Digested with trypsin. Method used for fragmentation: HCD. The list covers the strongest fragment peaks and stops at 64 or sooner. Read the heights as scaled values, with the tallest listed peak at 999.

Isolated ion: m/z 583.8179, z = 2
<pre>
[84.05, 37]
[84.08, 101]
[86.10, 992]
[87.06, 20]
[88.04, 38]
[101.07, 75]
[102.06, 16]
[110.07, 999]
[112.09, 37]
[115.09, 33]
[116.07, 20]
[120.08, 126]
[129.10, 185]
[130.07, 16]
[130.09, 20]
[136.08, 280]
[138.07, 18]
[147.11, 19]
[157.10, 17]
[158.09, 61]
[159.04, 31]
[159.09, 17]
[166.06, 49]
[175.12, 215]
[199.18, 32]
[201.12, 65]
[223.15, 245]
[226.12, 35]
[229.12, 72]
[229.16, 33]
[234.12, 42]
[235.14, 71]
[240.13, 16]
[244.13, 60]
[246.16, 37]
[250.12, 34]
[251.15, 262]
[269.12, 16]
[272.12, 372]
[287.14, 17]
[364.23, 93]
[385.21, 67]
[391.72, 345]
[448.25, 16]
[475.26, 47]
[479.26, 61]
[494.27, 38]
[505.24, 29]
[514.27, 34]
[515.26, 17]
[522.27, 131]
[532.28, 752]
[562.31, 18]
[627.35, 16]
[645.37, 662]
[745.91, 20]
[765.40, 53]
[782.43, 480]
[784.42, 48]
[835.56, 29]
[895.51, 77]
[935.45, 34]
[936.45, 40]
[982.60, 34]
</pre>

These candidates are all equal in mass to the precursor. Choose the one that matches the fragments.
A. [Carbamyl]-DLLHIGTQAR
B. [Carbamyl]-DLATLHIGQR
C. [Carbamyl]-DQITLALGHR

Result: A, [Carbamyl]-DLLHIGTQAR.

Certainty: almost certain, 99%
Peak assignments: Q-NH3 immonium = 84.05, L/I immonium = 86.10, D immonium = 88.04, Q immonium = 101.07, H immonium = 110.07, R-NH3 immonium = 112.09, y1-NH3 = 158.09, b1 = 159.04, y1 = 175.12, int. LH-CO = 223.15, a2 = 244.13, y2 = 246.16, int. LH = 251.15, int. GTQ-H2O = 269.12, b2 = 272.12, int. GTQ = 287.14, int. LLH = 364.23, b3 = 385.21, y7^2 = 391.72, y8^2 = 448.25, y4 = 475.26, a4 = 494.27, y5-H2O = 514.27, y5-NH3 = 515.26, b4 = 522.27, y5 = 532.28, y6-H2O = 627.35, y6 = 645.37, y7-NH3 = 765.40, y7 = 782.43, y8 = 895.51